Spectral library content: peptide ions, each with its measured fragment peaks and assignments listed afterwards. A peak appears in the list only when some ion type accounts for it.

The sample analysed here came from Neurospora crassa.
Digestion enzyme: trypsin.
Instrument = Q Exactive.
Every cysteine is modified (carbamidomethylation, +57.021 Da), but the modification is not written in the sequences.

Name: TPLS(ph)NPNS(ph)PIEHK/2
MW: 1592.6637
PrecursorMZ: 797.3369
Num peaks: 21
102.056 16 E immonium
110.072 85 H immonium
129.103 100 y1-H2O
130.087 16 y1-NH3
147.113 26 y1
171.113 49 a2
181.098 13 b2-H2O
199.108 53 b2
266.161 39 y2-H2O
284.172 59 y2
294.182 27 b3-H2O
312.192 20 b3
381.215 22 b4-H3PO4
395.207 27 y3-H2O
413.215 22 y3
477.247 20 int. PIEH
495.257 33 b5-H3PO4
605.339 18 y5-H2O
623.356 53 y5
692.373 19 y6-H3PO4
903.474 38 y8-H3PO4
ID confidence: 95%